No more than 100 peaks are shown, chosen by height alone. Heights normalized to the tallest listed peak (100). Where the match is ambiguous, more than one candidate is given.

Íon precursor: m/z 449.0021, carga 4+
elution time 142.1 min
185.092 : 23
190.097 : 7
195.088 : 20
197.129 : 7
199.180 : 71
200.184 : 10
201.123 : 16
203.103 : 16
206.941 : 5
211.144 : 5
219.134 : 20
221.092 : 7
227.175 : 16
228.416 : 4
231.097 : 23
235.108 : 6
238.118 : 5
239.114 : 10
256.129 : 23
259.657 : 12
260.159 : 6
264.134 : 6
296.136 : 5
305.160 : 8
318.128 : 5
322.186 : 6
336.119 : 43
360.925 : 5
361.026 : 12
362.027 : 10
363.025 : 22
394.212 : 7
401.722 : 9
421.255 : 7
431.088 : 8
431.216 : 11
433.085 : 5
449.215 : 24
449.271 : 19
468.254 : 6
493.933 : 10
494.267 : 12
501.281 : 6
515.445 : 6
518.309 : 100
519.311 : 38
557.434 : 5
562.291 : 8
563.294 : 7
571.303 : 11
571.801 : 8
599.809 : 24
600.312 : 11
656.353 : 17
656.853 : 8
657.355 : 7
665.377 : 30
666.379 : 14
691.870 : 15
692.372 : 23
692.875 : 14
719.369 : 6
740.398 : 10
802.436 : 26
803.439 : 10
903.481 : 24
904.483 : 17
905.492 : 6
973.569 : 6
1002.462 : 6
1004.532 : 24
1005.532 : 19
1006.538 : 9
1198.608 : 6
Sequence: IISPALGHTTHFPVFR (prob. 99%)
Modified residues: none | Formula: C85H129N23O20 | Calculated monoisotopic mass: 1791.9784 Da | Bonds covered: 13 of 15 | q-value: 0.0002 | Order not shown by the fragments: F15-R16
Peak labels:
| m/z | ion |
|---|---|
| 185.092 | int. SP |
| 195.088 | int. GH |
| 197.129 | int. PV |
| 199.180 | a2 |
| 200.184 | a2 M+1 |
| 201.123 | int. IS |
| 203.103 | int. TT |
| 227.175 | b2 |
| 238.118 | int. SPA-H2O |
| 239.114 | int. HT |
| 256.129 | int. SPA |
| 259.657 | y4++ |
| 260.159 | y4++ M+1 |
| 296.136 | int. GHT |
| 305.160 | y2-NH3 |
| 322.186 | y2 |
| 401.722 | y6++ |
| 421.255 | y3 |
| 493.933 | y13+++ |
| 494.267 | y13+++ M+1 |
| 501.281 | y4-NH3 |
| 518.309 | y4 |
| 519.311 | y4 M+1 |
| 562.291 | y9-H2O++ |
| 571.303 | y9++ |
| 571.801 | y9++ M+1 |
| 599.809 | y10++ |
| 600.312 | y10++ M+1 |
| 656.353 | y11++ |
| 656.853 | y11++ M+1 |
| 657.355 | y11++ M+2 |
| 665.377 | y5 |
| 666.379 | y5 M+1 |
| 691.870 | y12++ |
| 692.372 | y12++ M+1 |
| 692.875 | y12++ M+2 |
| 740.398 | y13++ |
| 802.436 | y6 |
| 803.439 | y6 M+1 |
| 903.481 | y7 |
| 904.483 | y7 M+1 |
| 905.492 | y7 M+2 |
| 1004.532 | y8 |
| 1005.532 | y8 M+1 |
| 1006.538 | y8 M+2 |
| 1198.608 | y10 |

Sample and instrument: The sample material stems from Chlorobaculum tepidum TLS. Experimental condition: material: whole cell lysate; time: 40 hours post incubation. Digestion: trypsin. The fragments were produced by HCD.